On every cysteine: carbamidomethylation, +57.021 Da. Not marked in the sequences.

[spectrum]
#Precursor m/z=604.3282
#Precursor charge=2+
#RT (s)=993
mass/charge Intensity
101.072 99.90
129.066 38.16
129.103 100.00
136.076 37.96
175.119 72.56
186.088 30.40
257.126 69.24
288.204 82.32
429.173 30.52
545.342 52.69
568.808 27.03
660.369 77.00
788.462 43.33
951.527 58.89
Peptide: AGQYKDKELR
Confidence: fair
Other candidates: AGQYKEKDLR [speculative]
More than one sequence is compatible with the scan.
Precursor neutral mass: 1206.642 Da
Assignments, taking the likeliest candidate: 101.072 [a(2)], 288.204 [y(2)], 660.369 [y(5)], 175.119 [y(1)], 257.126 [b(3)], 951.527 [y(7)], 545.342 [y(4)], 788.462 [y(6)], 129.066 [b(2)], 136.076 [imm Y], 186.088 [int. GQ], 568.808 [y(9)^2]

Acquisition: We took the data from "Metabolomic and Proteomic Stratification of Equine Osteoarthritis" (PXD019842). Sample source (organism): Equus caballus. Synovial fluid from horses with varying osteoarthritis severity was analysed by label-free proteomics, both native and after ProteoMiner depletion. The study aims to find protein markers that stratify osteoarthritis severity. Conditions of this sample: material: synovial fluid; extract: native (no depletion). The proteins had been digested by trypsin. Spectra from Q Exactive.